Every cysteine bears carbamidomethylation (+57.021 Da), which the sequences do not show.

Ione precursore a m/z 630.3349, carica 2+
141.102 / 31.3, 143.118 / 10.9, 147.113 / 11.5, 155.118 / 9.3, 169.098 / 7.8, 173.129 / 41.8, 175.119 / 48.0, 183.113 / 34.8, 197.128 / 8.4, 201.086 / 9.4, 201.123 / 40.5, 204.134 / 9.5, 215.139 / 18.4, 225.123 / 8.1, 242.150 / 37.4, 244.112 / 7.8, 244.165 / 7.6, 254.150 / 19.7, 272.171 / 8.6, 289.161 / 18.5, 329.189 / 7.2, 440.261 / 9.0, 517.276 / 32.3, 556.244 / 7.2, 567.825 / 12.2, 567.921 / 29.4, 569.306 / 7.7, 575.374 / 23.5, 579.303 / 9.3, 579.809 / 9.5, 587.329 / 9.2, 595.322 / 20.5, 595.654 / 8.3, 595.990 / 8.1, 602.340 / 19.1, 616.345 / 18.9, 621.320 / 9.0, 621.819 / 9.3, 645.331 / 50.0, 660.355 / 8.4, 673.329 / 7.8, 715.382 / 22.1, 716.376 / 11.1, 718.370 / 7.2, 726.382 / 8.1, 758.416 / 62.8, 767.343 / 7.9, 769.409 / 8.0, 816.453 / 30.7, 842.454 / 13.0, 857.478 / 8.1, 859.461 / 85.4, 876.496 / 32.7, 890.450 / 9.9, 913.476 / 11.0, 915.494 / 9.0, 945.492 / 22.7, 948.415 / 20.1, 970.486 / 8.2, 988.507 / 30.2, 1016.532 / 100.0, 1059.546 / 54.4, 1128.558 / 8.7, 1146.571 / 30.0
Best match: LSAETLQQ[Deamidated]VNR
Confidence in the match: 0.70
Next best: LSAETLQQVN[Deamidated]R (confidence 0.20); LSAETLQ[Deamidated]QVNR (confidence 0.05)
From protein: Pseudouridylate synthase 1 homolog (PUS1, Q9Y606)
Peaks accounted for (best match):
175.119 → y1
289.161 → y2
517.276 → y4
645.331 → y5
758.416 → y6
859.461 → y7
988.507 → y8
1059.546 → y9
1146.571 → y10
201.123 → b2
970.486 → y8-18
1128.558 → y10-18
183.113 → b2-18
254.150 → b3-18
173.129 → a2
244.165 → a3
621.320 → precursor-18^2+
621.819 → precursor-17^2+
197.128 → int. TL-18
201.086 → int. AE
215.139 → int. TL
242.150 → int. LQ

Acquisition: organism=Homo sapiens. The sample: strain: NB4; material: cells; medium: RPMI-1640; method: label-free nanoLC-MS/MS, Q Exactive, Top10 HCD. The protease here was trypsin. Fragmentation | HCD.